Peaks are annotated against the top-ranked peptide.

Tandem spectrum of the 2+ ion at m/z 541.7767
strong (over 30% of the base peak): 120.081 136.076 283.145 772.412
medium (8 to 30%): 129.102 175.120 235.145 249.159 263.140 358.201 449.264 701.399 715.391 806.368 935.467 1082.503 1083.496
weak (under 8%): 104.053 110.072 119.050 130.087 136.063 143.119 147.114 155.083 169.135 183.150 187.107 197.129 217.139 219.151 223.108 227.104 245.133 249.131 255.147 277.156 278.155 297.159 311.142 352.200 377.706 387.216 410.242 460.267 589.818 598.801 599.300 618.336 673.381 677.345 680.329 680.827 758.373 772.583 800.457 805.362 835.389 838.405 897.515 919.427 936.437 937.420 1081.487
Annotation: 175.120 y1, 460.267 y3, 618.336 y5, 715.391 y6, 358.201 y6(2+), 772.412 y7, 935.467 y8, 311.142 b2, 377.706 y7-H2O(2+), 283.145 a2, 155.083 int. GP, 120.081 Imm-F, 136.076 Imm-Y
Top hit: FYGPGTVWR (confidence 99%)
Modifications: none; Theoretical neutral mass: 1081.5345 Da; Precursor error: +4.0 ppm; Explained intensity: 52%; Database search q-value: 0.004; Protein: Radical SAM superfamily enzyme YgiQ, UPF0313 family (SAMN02745219_03348, A0A1M6M6W0); Neutral mass: 1081.539 Da; Peptide ends: one end was not made by the enzyme; Order not shown by the fragments: G5-T6, V7-W8

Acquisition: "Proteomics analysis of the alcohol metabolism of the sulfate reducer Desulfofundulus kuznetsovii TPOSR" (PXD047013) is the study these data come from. The sample analysed here came from Desulfofundulus sp. TPOSR. Conditions of this sample: strain: TPOSR (DSM 110707); genome: GCF_011393055.1; material: cells; treatment: lactate (20 mM) as electron donor; time: mid-exponential phase. Protein digestion was performed with trypsin. Spectra were acquired by HCD fragmentation; the instrument was Orbitrap Exploris 480.